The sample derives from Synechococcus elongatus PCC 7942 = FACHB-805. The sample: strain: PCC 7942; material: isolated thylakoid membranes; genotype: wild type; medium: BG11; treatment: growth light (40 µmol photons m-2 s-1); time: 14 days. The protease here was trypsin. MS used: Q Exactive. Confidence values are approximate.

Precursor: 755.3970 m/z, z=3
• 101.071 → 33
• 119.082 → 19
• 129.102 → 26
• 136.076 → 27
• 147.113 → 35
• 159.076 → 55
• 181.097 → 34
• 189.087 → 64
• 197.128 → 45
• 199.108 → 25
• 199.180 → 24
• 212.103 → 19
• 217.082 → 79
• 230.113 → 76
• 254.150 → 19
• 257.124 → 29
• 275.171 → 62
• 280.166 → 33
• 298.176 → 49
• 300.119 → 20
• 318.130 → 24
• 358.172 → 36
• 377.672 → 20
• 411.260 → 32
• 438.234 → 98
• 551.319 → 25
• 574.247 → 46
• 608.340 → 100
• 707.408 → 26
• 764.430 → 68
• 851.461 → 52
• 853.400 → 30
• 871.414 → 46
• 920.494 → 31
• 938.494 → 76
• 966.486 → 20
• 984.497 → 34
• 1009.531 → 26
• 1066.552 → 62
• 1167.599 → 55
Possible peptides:
1) SETQQPTVIITGASSGVGLYGAK	confident
Calculated mass: 2263.1696 Da | Precursor mass error: -0.2 ppm | Explained intensity: 91% | Cleavages seen: 17 of 22 | Precursor neutral mass: 2263.169 Da
Explained peaks: 101.071 Imm-Q, 129.102 y1-H2O, 136.076 Imm-Y, 147.113 y1, 159.076 internal TG, 181.097 internal PT-H2O, 189.087 a2, 199.108 internal PT, 212.103 internal TQ-H2O, 217.082 b2, 230.113 internal TQ, 257.124 internal QQ, 275.171 y3, 280.166 internal PTV-H2O, 298.176 internal PTV, 300.119 b3-H2O, 318.130 b3, 358.172 internal TQQ, 411.260 internal PTVI, 438.234 y4, 551.319 y5, 574.247 b5, 608.340 y6, 707.408 y7, 764.430 y8, 851.461 y9, 853.400 b8-H2O, 871.414 b8, 938.494 y10, 966.486 b9-H2O, 984.497 b9, 1009.531 y11, 1066.552 y12, 1167.599 y13